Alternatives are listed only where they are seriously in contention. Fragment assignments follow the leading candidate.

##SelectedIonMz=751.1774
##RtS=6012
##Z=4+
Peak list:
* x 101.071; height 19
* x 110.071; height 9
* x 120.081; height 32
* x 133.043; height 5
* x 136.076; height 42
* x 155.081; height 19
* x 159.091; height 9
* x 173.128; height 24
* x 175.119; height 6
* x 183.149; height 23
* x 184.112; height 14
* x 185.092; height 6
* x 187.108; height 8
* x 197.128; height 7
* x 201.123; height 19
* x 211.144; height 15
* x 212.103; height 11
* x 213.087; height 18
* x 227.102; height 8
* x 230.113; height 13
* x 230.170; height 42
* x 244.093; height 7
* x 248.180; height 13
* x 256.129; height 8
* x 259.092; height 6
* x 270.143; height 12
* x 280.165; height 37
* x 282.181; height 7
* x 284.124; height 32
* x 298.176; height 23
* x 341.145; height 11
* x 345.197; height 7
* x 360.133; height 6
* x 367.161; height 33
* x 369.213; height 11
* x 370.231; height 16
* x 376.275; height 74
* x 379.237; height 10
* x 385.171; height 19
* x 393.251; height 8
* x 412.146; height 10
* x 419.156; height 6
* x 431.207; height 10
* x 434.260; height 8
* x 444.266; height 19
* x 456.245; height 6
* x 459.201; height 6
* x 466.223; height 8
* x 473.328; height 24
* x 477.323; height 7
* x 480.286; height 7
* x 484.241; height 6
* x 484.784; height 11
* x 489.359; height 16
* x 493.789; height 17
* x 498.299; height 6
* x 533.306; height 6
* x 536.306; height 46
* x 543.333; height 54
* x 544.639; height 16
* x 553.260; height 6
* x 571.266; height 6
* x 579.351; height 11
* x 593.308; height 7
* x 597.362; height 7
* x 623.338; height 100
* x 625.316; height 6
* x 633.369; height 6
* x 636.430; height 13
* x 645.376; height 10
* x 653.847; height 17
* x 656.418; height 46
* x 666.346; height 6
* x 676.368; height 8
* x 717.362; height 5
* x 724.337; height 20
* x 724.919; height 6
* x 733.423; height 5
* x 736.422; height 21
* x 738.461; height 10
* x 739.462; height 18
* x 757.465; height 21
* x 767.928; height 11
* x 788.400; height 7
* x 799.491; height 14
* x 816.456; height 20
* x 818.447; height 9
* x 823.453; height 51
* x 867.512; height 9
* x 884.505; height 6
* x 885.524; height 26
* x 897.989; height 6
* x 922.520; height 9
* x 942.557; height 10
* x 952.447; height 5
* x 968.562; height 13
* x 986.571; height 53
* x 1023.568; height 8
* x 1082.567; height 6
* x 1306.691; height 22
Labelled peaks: y1 at 376.28, y2 at 536.31, y3 at 623.34, y4 at 736.42, y5 at 823.45, y6 at 922.52, y7 at 1023.57, y10 at 1306.69, y10++ at 653.85, b1 at 345.20, b2 at 444.27, b3 at 543.33, b4 at 656.42, b5 at 757.47, b6 at 885.52, b7 at 986.57, b5-H2O at 739.46, b6-H2O at 867.51, b7-H2O at 968.56, int PLS-H2O at 280.17, int PGE at 284.12, int PLS at 298.18, int PGET at 385.17, int PGETV at 484.24, int PLSLSV at 597.36, immonium Q at 101.07, immonium C(cam) at 133.04, tag ion at 230.17
Assignment: [+229.1629]-DVVLTQTPLSLSVIPGETVSISC[+57.0215]K[+229.1629]
Confidence: 99%
Formula: C127[13C]8H231N29[15N]2O42S
Explained intensity: 50%
Bond coverage: 15 of 23
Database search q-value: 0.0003
Measured neutral mass: 3000.680 Da
Order not shown by the fragments: P8-I14, P15-E17

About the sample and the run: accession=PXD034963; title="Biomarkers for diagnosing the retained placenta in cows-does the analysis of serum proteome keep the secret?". Source species: Bos taurus. Conditions of this sample: material: serum; time: 12-24 h after calving; mixed groups: retained placenta and physiologic puerperium samples plus pooled internal standard. enzyme=trypsin. Which instrument? Q Exactive.